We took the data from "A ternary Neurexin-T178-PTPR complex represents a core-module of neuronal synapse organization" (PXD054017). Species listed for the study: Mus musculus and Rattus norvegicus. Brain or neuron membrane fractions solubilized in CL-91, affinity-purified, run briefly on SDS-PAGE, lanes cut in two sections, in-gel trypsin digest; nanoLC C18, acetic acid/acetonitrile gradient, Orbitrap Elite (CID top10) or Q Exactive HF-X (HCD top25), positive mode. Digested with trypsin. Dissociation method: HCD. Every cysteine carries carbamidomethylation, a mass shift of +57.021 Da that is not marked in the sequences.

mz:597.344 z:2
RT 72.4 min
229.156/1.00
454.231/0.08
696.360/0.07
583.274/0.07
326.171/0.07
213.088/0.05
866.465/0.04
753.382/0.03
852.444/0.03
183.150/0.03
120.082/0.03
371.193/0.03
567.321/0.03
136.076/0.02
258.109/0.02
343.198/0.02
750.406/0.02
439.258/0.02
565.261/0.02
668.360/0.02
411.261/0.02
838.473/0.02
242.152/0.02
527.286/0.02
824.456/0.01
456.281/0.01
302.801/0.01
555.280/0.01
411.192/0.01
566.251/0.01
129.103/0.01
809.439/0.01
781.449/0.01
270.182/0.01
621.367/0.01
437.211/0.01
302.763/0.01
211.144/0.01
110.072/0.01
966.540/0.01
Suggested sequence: LPDLQEIGVPL, 0.99
Mods: none
Formula: C55H92N12O17
Theoretical neutral mass: 1192.6703 Da
Intensity explained: 83%
Bond coverage: 8 of 10
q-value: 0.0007
Measured neutral mass: 1192.673 Da
Termini: one end was not made by the enzyme
Stretches of unproven order: L1-P2, P10-L11
Fragment annotation:
mz,ion
183.150,a(2)
211.144,b(2)
213.088,int. PD
229.156,y(2)
242.152,int. LQ
258.109,int. QE
270.182,int. IGV
326.171,b(3)
371.193,int. LQE
411.261,a(4)
439.258,b(4)
454.231,int. PDLQ
567.321,b(5)
583.274,int. PDLQE
668.360,a(6)
696.360,b(6)
781.449,a(7)
809.439,b(7)
838.473,a(8)
866.465,b(8)